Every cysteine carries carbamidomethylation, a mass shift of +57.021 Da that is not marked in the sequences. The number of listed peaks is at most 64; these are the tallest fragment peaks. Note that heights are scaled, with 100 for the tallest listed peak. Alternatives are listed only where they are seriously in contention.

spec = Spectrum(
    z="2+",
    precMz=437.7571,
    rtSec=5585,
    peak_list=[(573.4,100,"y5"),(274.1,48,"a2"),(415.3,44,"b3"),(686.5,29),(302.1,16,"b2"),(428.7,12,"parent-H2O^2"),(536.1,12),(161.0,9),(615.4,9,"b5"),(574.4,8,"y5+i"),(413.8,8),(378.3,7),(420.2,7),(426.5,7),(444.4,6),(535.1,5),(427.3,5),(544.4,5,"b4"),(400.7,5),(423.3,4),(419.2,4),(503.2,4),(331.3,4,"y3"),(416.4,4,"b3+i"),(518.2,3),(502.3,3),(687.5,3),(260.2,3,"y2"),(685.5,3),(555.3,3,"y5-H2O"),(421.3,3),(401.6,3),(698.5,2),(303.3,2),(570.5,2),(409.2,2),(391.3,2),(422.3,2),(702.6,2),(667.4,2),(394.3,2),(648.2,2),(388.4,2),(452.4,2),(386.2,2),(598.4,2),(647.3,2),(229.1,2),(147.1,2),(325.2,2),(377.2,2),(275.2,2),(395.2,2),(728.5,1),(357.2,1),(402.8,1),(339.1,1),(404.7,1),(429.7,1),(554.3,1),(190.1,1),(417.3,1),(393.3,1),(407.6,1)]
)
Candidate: [Acetyl]-MKLEALK (confidence 0.80) or MK[Acetyl]LEALK (confidence 0.10)
Protein match: FtsK/SpoIIIE domain-containing protein (P5658_24920, A0AC61YX72)
Neutral mass: 873.500 Da

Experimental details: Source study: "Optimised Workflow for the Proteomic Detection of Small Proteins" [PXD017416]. Source organism: Bacillus subtilis subsp. subtilis str. 168. Experimental condition: strain: 168 trp+; material: cells; extract: Lys-C digest; method: LTQ Orbitrap Elite, CID. Acquired with CID fragmentation. MS2 resolution: low (0.5 m/z tolerance).